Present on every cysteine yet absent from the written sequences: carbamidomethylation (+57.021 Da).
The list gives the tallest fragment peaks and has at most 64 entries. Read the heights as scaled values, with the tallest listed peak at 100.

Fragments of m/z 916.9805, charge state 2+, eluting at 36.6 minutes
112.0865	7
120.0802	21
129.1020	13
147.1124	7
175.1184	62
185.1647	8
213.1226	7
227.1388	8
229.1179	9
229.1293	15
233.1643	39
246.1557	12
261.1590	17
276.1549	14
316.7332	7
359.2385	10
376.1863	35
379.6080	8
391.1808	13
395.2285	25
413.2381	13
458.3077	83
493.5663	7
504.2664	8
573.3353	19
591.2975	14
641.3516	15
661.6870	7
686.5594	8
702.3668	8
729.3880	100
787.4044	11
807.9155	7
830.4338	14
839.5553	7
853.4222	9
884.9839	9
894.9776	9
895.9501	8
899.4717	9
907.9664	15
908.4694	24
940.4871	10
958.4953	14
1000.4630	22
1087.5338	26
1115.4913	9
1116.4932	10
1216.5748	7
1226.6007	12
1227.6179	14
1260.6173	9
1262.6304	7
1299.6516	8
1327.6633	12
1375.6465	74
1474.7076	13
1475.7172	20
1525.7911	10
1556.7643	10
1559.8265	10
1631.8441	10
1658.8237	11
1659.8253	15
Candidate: FIDLTREQQEDVIAR
Confidence in the match: high
Modifications: none | Theoretical neutral mass: 1831.9428 Da | Share of listed intensity explained: 65% | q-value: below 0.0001 | Neutral mass: 1831.946 Da | Residues the ladder does not order: F1-I2, L4-R6, Q9-E10
Peak assignments: {"y1": 175.1184, "y2": 246.1557, "y3": 359.2385, "y4": 458.3077, "y5": 573.3353, "y7": 830.4338, "y8": 958.4953, "y9": 1087.5338, "y12^2": 729.3880, "b2": 261.1590, "b3": 376.1863, "b10": 1260.6173, "b11": 1375.6465, "b12": 1474.7076, "b14": 1658.8237, "y2-17": 229.1293, "y8-18": 940.4871, "y10-17": 1226.6007, "y11-17": 1327.6633, "a2": 233.1643, "precursor-18^2": 907.9664, "precursor-17^2": 908.4694, "int ID": 229.1179, "immonium R-17": 112.0865, "immonium F": 120.0802, "b12 isotope": 1475.7172, "b14 isotope": 1659.8253}

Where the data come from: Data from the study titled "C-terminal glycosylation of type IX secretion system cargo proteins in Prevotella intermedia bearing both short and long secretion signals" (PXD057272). The sample derives from Prevotella intermedia ATCC 25611 = DSM 20706. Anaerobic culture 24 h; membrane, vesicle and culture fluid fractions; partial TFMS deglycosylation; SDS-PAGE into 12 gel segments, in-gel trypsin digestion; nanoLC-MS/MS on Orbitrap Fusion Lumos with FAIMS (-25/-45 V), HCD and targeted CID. Sample details: strain: ATCC 25611; medium: brain-heart infusion and tryptic soy broth with hemin, vitamin K and cysteine; time: 24 h growth. Digestion was done with trypsin. Acquisition instrument: Orbitrap Fusion Lumos.